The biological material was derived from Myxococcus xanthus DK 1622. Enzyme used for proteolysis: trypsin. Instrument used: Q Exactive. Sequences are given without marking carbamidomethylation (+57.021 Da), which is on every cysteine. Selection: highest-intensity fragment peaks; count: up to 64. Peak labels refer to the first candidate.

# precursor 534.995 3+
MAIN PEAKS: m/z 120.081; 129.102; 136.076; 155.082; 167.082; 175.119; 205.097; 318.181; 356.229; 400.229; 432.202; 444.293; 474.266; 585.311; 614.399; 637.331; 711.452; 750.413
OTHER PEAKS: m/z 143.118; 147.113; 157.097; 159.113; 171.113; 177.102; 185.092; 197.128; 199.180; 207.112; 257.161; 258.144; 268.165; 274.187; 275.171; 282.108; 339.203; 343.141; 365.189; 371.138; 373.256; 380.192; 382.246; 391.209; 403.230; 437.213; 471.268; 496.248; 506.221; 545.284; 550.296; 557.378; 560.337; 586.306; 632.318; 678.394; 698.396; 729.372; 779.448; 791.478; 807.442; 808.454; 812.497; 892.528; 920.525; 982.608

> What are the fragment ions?
175.119: y1 +R, 274.187: y2 +V, 373.256: y3 +V, 444.293: y4 +A, 557.378: y5 +L, 614.399: y6 +G, 711.452: y7 +P, 356.229: y7(2+), 812.497: y8 +T, 982.608: y10 +GL, 560.337: y11(2+) +H, 678.394: b6, 791.478: b7 +L, 892.528: b8 +T, 257.161: y2-NH3, 268.165: PGL internal, 339.203: PGLA internal, 380.192: LEH internal, 437.213: LEHG internal

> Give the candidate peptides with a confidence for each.
LKLEHGLTPGLAVVR (confidence 98%)

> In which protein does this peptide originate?
Bifunctional protein FolD 2 (folD2, Q1D7Y2), residues 26 to 40.